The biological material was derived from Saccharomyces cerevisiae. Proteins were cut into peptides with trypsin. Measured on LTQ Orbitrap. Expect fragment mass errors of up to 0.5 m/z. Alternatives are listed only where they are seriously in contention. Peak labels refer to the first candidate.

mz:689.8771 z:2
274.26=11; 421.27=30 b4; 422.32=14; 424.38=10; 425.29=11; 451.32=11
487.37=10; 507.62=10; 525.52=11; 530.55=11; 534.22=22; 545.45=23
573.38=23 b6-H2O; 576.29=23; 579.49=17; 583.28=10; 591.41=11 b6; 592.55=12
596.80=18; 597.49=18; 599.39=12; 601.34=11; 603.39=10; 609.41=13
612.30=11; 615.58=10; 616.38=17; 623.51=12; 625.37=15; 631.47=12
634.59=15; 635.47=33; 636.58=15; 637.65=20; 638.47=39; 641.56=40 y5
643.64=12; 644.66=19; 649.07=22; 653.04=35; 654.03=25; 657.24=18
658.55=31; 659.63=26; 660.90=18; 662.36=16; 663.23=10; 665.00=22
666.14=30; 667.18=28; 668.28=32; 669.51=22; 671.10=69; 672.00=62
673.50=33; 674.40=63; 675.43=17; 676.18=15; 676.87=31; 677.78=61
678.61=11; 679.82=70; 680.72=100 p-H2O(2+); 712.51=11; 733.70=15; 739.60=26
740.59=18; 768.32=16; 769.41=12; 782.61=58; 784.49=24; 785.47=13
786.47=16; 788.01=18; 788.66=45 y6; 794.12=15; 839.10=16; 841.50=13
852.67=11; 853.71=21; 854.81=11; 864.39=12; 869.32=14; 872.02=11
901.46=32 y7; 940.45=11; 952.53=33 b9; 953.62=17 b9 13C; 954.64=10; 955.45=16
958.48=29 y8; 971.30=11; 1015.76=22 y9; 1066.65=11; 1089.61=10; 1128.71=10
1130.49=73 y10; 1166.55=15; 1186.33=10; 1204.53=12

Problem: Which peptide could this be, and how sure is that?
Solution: FTDGGLFTLFVR[Label:13C(6)]
Posterior probability: 99%
Next best: none

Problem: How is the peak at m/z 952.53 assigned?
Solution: m/z 952.53, ion b9, the first 9 residues (FTDGGLFTL), charge 1+.

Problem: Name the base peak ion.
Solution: The peak at m/z 680.72 comes from p-H2O(2+), that is, the whole peptide after loss of water.

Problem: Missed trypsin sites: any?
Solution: None.